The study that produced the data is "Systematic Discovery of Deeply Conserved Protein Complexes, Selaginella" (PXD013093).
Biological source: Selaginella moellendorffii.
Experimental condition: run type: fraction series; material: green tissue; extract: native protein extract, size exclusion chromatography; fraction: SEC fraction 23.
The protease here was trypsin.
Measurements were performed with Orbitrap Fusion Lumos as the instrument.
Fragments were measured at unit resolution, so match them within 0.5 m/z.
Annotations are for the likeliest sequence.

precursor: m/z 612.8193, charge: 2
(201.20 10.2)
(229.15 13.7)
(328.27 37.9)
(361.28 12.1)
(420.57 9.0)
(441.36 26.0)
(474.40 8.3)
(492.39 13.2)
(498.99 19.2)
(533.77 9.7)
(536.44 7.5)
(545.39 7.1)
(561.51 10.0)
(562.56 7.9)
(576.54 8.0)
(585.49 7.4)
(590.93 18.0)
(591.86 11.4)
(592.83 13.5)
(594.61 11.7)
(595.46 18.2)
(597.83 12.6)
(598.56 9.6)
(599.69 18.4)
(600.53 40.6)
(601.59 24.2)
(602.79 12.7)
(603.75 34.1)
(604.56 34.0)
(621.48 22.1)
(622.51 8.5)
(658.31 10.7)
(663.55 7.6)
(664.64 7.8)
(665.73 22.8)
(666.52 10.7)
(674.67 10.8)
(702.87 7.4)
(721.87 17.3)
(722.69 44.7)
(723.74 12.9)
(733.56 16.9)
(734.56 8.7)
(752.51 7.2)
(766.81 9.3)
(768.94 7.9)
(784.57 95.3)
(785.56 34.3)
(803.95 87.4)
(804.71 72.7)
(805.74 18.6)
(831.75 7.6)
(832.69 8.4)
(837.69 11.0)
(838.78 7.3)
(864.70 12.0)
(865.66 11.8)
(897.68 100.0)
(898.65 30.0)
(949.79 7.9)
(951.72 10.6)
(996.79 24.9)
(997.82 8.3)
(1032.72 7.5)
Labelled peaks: y7 at 897.68, y6 at 784.57, b3 at 328.27, y6 isotope at 785.56, prec-H2O++ at 603.75, y7 isotope at 898.65, b4 at 441.36, y8 at 996.79, y5 at 621.48, y8++ at 498.99, b6 at 733.56, b2 at 229.15, y4 at 492.39, y3 at 361.28, b7 at 864.70, b8 at 951.72, a2 at 201.20, b6 isotope at 734.56, y5 isotope at 622.51, y8 isotope at 997.82, y4-H2O at 474.40, a5 at 576.54, b9-H2O at 1032.72
Likeliest peptide: DLVIYEMSVR, confident
Theoretical neutral mass: 1223.6220 Da | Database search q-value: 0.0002